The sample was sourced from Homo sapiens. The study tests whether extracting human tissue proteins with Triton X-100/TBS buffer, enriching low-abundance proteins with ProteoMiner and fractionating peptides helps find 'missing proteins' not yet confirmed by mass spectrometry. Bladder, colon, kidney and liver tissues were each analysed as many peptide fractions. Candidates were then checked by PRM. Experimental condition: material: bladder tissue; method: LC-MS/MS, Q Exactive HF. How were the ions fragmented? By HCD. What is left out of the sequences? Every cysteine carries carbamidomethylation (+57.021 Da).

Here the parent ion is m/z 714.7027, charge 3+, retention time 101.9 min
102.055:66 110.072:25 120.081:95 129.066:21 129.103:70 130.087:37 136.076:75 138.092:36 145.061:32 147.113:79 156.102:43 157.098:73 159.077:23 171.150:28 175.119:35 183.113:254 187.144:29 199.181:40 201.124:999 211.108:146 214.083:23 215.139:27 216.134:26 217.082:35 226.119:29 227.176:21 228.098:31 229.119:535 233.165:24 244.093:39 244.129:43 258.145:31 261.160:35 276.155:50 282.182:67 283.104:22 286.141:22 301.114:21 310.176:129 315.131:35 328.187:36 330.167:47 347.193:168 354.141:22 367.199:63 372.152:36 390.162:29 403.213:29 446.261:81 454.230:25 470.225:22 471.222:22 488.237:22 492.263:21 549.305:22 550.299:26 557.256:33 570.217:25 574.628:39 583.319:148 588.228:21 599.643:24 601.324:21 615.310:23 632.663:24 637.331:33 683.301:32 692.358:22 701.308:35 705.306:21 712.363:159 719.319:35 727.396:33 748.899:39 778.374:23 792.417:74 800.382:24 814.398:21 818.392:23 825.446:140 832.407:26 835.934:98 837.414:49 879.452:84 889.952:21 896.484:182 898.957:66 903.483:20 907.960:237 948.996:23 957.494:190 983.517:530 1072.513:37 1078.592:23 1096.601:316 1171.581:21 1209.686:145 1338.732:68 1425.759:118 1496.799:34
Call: EVVGSSSASELLSAIEHVAEK
How sure: 99%
Other contenders: none
Mods: none
Formula: C91H152N24O35
Calculated mass: 2141.0852 Da
Source protein: Adhesion G-protein coupled receptor F1 (ADGRF1, Q5T601)
Protein positions: 213-233
Protein's organism: Homo sapiens
Neutral mass: 2141.086 Da
Fragment assignments: a1 102.06; imm(H) 110.07; y1-H2O 129.10; y1-NH3 130.09; int(GS) 145.06; y1 147.11; int(VG) 157.10; int(SA) 159.08; int(LL-CO) 199.18; a2 201.12; b2-H2O 211.11; int(SE) 217.08; int(VGS-H2O) 226.12; int(LL) 227.18; b2 229.12; int(VGS) 244.13; y2-H2O 258.15; y2 276.16; b3-H2O 310.18; b3 328.19; y3-NH3 330.17; y3 347.19; b4-H2O 367.20; y4 446.26; b5-H2O 454.23; y9^2+ 492.26; y5 583.32; y6 712.36; y14^2+ 748.90; y15^2+ 792.42; y7 825.45; y16^2+ 835.93; y17^2+ 879.45; y8 896.48; y18-H2O^2+ 898.96; y18^2+ 907.96; y19^2+ 957.49; y9 983.52; y10-H2O 1078.59; y10 1096.60; y11 1209.69; y12 1338.73; y13 1425.76; y14 1496.80